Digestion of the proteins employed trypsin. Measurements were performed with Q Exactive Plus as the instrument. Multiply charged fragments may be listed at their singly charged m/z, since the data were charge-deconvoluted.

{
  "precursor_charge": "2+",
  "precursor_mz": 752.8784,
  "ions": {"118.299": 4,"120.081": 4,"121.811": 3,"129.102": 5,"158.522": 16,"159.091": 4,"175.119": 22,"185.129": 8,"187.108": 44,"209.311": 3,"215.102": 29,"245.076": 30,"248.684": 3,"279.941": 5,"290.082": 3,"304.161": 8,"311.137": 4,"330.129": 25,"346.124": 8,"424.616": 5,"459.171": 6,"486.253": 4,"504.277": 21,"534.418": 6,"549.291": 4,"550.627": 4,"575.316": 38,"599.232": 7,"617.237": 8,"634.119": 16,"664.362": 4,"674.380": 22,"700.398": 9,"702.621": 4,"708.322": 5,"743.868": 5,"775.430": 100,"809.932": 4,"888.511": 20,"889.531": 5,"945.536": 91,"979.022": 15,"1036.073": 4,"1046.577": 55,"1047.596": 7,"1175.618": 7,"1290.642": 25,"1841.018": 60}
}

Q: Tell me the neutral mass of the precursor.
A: The neutral mass is 1503.742 Da, from (m/z − 1.00728) × 2.

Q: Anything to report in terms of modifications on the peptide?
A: No, there is none to report.

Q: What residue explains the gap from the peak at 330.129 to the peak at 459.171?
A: A gap of 129.042 fits glutamate (E), residue mass 129.043.

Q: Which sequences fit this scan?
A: DVDETGITVASLER, 99%

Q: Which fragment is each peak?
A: y1 at 175.119; a2 at 187.108; b2 at 215.102; int. DE at 245.076; y2 at 304.161; b3 at 330.129; int. DET at 346.124; b4 at 459.171; y4 at 504.277; y5 at 575.316; b6-H2O at 599.232; b6 at 617.237; y6 at 674.380; precursor-H2O++ at 743.868; y7 at 775.430; y8 at 888.511; y9 at 945.536; y10 at 1046.577; y11 at 1175.618; y12 at 1290.642

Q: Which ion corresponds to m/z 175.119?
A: m/z 175.119 is y1: the last residue (R), charge 1+.

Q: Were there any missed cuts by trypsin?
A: There are none.